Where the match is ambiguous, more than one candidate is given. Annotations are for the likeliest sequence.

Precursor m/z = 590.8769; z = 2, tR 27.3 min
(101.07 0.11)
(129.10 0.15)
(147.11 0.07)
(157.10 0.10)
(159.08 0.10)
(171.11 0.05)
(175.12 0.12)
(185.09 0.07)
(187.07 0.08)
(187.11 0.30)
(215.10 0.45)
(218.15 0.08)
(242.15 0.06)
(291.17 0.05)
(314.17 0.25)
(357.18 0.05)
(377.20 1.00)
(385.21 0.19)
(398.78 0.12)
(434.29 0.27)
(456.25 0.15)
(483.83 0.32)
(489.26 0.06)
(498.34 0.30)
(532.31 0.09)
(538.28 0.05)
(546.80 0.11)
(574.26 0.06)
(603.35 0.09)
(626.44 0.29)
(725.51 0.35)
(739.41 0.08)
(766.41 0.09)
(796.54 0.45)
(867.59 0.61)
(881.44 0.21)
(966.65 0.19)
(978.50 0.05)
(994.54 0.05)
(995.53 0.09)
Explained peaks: internal VA (171.11), y1 (175.12), a2 (187.11), b2 (215.10), internal VAA (242.15), b3 (314.17), b4 (385.21), y7++ (398.78), y8++ (434.29), b5 (456.25), y9++ (483.83), y4 (498.34), y5 (626.44), y6 (725.51), y7 (796.54), y9 (966.65)
Call: DVVAAVKPLLR, very high, 99%
Modified residues: none | Elemental formula: C54H97N15O14 | Error: +4.5 ppm | Cleavages seen: 7 of 10 | Observed mass: 1179.739 Da | Residues the ladder does not order: D1-V2, P8-L10
Another precursor seems to contribute: DAIDYAGALSGK (2+), giving y1 (147.11), b2 (187.07), y3 (291.17), y6 (532.31), y7 (603.35), y8 (766.41), y9 (881.44)

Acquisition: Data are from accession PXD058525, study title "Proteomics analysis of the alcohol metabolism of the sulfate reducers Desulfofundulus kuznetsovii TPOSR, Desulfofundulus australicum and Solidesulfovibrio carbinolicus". The sample: material: cells; genotype: wild type; treatment: electron donor: methanol; dose: 20 mM; medium: sulfate basal medium with cobalt and vitamin B12; time: mid-exponential phase. Proteins were digested with trypsin. The spectra come from Orbitrap Exploris 480, and fragmentation was by HCD.